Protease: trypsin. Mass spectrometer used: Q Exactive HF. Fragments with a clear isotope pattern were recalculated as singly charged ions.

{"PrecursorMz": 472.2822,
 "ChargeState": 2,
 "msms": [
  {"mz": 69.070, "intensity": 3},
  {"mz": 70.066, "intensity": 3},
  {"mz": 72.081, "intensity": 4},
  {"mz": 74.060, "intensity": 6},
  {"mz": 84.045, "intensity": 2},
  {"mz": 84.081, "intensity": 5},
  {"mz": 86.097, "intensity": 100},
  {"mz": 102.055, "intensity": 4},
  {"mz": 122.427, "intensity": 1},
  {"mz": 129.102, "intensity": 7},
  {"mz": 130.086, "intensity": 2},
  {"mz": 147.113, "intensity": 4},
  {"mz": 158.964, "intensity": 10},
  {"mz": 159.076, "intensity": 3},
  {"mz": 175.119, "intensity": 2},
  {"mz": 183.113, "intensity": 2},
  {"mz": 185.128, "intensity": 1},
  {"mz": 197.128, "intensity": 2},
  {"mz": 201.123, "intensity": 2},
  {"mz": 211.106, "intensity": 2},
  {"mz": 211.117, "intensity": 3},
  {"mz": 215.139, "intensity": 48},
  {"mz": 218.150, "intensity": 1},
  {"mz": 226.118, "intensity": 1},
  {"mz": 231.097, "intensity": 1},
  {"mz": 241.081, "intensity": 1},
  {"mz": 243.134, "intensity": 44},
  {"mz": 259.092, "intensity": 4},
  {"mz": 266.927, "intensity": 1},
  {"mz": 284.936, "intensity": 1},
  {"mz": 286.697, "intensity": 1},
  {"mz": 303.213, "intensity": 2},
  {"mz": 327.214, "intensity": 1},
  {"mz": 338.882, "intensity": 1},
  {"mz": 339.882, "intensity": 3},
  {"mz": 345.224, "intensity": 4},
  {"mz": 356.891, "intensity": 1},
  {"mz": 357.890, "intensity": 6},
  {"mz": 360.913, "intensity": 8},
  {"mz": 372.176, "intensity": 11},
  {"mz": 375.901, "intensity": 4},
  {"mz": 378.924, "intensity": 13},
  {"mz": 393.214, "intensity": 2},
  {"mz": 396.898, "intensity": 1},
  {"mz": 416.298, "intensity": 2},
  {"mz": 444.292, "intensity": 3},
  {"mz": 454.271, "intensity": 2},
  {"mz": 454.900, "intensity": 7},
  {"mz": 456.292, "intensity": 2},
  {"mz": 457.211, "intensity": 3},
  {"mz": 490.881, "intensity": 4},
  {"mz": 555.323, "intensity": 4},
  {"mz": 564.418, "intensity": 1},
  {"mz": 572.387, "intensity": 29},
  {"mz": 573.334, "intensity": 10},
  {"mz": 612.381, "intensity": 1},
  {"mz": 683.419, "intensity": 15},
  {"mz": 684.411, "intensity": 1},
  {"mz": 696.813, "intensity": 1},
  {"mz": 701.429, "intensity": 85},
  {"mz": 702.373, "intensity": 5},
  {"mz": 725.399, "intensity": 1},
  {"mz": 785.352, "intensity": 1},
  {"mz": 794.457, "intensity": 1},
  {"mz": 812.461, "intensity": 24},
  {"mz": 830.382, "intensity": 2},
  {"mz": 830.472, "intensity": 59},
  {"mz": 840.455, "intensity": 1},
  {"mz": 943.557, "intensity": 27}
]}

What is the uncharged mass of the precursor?
Subtract 1.00728 from the m/z and multiply the result by 2: 942.550 Da.

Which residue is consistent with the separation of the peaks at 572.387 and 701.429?
They sit 129.042 apart, and that matches glutamate (E) (residue mass 129.043).

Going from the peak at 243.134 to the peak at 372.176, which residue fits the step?
The gap is 129.042, which matches glutamate (E), residue mass 129.043.

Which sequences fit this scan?
1. IEEVGLRK: 99%

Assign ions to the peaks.
86.097 Imm-L/I, 701.429 y6, 830.472 y7, 215.139 a2, 243.134 b2, 572.387 y5, 943.557 p, 812.461 y7-H2O, 683.419 y6-H2O, 372.176 b3, 129.102 y1-H2O, 84.081 Imm-K-NH3, 147.113 y1, 102.055 Imm-E, 259.092 int. EE, 72.081 Imm-V, 303.213 y2, 84.045 Imm-E-H2O, 416.298 y3, 456.292 y4-NH3, 130.086 y1-NH3, 286.697 y5++, 241.081 int. EE-H2O, 231.097 int. EE-CO, 327.214 int. GLR

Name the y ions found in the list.
y1, y2, y3, y5, y6 and y7.

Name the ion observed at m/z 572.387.
m/z 572.387 is identified as y5, representing the last 5 residues (VGLRK), charge 1+.